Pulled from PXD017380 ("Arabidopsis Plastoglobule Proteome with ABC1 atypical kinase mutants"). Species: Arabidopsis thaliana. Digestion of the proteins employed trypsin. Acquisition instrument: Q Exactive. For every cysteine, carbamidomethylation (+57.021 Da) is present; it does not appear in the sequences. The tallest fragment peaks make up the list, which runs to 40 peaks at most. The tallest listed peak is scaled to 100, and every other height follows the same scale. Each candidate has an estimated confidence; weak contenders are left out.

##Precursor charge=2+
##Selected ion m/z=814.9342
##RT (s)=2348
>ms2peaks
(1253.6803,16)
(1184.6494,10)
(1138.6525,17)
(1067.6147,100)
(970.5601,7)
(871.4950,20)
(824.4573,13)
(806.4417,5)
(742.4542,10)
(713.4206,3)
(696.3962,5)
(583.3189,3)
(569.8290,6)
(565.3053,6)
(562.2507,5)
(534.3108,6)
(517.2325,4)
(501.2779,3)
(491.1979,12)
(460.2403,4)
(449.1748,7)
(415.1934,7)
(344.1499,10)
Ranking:
1. FDLDAPVEGTVLQPK	probable
Mods: none
Chemical formula: C74H117N17O24
Mass error: +5.0 ppm
Bonds covered: 6 of 14
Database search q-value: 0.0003
Measured neutral mass: 1627.854 Da
Assignments:
m/z 344.15: int. DLD
m/z 534.31: y_10²⁺
m/z 562.25: b_5
m/z 569.83: y_11²⁺
m/z 742.45: y_7
m/z 871.50: y_8
m/z 970.56: y_9
m/z 1067.61: y_10
m/z 1138.65: y_11
m/z 1253.68: y_12